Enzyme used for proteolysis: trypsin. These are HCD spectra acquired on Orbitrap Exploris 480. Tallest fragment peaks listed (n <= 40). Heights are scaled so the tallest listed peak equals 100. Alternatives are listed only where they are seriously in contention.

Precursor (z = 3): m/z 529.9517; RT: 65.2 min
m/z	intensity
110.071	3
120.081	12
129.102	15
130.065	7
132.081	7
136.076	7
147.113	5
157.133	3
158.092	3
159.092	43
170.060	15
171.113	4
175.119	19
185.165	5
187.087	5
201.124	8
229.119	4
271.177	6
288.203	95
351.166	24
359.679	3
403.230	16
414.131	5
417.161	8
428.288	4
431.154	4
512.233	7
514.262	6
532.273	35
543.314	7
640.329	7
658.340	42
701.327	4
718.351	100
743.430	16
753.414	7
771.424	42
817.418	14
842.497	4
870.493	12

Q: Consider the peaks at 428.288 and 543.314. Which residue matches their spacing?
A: The spacing of 115.026 matches aspartate (D), whose residue mass is 115.027.

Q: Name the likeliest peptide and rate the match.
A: KLSVDDLVWEDIR 0.99

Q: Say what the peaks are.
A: 158.092 -> y1-NH3, 159.092 -> imm W, 175.119 -> y1, 201.124 -> internal-LS, 229.119 -> internal-DL, 271.177 -> y2-NH3, 288.203 -> y2, 351.166 -> y5-NH3++, 359.679 -> y5++, 403.230 -> y3, 417.161 -> internal-SVDD, 428.288 -> b4, 431.154 -> internal-WED, 514.262 -> y4-H2O, 532.273 -> y4, 543.314 -> b5, 640.329 -> b6-H2O, 658.340 -> b6, 701.327 -> y5-NH3, 718.351 -> y5, 743.430 -> a7, 753.414 -> b7-H2O, 771.424 -> b7, 817.418 -> y6, 842.497 -> a8, 870.493 -> b8

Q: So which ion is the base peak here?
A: The ion at m/z 718.351 is y5, corresponding to the last 5 residues (WEDIR), charge 1+.

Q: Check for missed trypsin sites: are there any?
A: The sequence shows 1: after K1.

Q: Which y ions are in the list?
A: y1, y2, y3, y4, y5 and y6.